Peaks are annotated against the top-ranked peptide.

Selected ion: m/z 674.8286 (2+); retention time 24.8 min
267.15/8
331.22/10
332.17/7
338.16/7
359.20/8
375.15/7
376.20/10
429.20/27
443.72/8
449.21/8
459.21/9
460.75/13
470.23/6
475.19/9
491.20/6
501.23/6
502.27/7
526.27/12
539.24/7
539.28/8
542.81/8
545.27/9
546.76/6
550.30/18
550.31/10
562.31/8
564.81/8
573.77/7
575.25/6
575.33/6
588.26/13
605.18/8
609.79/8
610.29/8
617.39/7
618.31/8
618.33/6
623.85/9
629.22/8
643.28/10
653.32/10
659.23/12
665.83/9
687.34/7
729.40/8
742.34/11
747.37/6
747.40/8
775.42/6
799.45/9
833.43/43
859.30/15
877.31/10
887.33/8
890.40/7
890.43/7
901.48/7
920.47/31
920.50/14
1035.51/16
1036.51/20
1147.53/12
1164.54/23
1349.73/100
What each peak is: [(429.20, "b4"), (573.77, "y10-H2O(2+)"), (665.83, "parent-H2O(2+)"), (833.43, "y7"), (920.47, "y8"), (1164.54, "y10")]
What it could be:
#1 LAEDSSEEEVLK: 90%
Monoisotopic mass: 1347.6406 Da; Backbone bonds with an ion: 3 of 11

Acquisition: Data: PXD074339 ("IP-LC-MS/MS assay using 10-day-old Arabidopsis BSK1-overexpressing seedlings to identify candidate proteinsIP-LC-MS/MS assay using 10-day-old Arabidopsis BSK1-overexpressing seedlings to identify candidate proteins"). Biological source: Arabidopsis thaliana. The study seeks proteins that interact with the kinase BSK1 in Arabidopsis. Sample conditions: material: seedlings; time: 10 days; extract: anti-GFP immunoprecipitation. The proteins had been digested by trypsin. Note that the data were acquired on timsTOF Pro with CID fragmentation.